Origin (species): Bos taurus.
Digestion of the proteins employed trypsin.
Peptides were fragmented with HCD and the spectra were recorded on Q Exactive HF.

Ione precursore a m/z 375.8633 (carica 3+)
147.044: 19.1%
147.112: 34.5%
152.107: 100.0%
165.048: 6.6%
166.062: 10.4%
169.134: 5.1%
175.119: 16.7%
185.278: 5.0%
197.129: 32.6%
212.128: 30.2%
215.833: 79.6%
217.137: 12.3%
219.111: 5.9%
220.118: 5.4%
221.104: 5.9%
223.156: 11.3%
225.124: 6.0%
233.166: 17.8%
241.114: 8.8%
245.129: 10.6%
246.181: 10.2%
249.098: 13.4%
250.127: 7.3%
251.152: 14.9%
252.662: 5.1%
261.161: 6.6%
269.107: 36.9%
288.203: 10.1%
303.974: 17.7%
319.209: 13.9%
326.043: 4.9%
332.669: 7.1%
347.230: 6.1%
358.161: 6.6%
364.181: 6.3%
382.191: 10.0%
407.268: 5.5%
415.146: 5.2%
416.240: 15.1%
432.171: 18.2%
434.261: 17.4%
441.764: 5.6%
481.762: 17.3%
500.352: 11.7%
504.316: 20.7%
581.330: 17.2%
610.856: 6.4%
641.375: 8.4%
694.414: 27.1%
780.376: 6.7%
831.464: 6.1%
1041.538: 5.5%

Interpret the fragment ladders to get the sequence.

The neutral mass is 1124.568 Da for the 3+ precursor at m/z 375.8633.

The y-ion series, read from the C-terminus, with a start of 19.018 (water plus a proton):
y1 147.112: +128.094 = K
y2 246.181: +99.069 = V
y3 347.230: +101.049 = T
y4 434.261: +87.031 = S
y5 581.330: +147.069 = F
y6 694.414: +113.084 = L/I
Delta (MH+ - last y): 431.16 = residues not identified by this step

The steps fix <431.16>LFSTVK, where a mass stands for residues that they leave open. Leu and Ile weigh the same, so both are written L.

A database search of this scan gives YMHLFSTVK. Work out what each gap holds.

The gap of 431.16 is YMH, calculated 431.163.
Total: 1124.569 Da calculated, 1124.568 Da from the precursor.

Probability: 99%
Peak annotations: 147.112 [y1]; 694.414 [y6]; 432.171 [b3]; 434.261 [y4]; 481.762 [y8^2]; 581.330 [y5]; 416.240 [y7^2]; 246.181 [y2]; 382.191 [internal MHL]; 347.230 [y3]